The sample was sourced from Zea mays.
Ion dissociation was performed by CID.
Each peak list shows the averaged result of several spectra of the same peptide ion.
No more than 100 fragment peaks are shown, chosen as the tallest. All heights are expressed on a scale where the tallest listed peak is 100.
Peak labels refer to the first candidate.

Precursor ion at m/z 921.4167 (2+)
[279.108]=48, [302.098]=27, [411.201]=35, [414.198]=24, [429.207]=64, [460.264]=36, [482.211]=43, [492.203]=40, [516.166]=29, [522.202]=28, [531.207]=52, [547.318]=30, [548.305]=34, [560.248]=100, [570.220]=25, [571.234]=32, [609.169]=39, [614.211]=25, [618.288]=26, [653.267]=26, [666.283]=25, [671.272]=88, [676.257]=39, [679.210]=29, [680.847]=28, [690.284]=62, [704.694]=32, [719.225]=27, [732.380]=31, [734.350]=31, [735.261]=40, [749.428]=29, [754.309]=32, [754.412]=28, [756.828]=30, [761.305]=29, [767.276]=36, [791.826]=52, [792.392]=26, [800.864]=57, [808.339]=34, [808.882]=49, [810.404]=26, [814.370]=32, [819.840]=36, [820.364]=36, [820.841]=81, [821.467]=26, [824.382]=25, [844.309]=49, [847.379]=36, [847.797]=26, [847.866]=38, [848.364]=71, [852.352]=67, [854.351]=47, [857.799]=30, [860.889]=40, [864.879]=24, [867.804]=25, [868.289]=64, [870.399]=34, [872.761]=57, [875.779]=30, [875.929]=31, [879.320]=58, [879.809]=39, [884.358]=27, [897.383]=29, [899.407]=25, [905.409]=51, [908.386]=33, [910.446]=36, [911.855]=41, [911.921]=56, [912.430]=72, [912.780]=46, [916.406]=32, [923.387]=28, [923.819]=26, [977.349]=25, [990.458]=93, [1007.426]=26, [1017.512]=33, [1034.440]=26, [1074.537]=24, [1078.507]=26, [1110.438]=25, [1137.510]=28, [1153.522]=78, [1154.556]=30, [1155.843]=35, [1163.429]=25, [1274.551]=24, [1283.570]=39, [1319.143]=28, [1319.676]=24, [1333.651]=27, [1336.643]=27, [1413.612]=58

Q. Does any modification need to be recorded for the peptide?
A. No, none to report.

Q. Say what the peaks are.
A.
460.264,y4
547.318,y5 +S
732.380,y7 +NA
990.458,y9 +EE
1153.522,y10 +Y
1413.612,y12 +ME
429.207,b3 +ELW
560.248,b4 +M
852.352,b6 +EY
1110.438,b8 +EE
791.826,y13-NH3(2+)
847.866,y14-H2O(2+)
848.364,y14-NH3(2+)
411.201,b3-H2O
671.272,b5-H2O

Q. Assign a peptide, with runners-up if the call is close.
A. {"ELWMEYEENASLEAK": 0.99}

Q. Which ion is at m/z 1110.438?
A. Peak at m/z 1110.438, assigned b8: the first 8 residues (ELWMEYEE), charge 1+.

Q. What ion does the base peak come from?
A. The ion b4 accounts for m/z 560.248: the first 4 residues (ELWM), charge 1+.

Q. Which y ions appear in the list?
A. y4, y5, y7, y9, y10 and y12.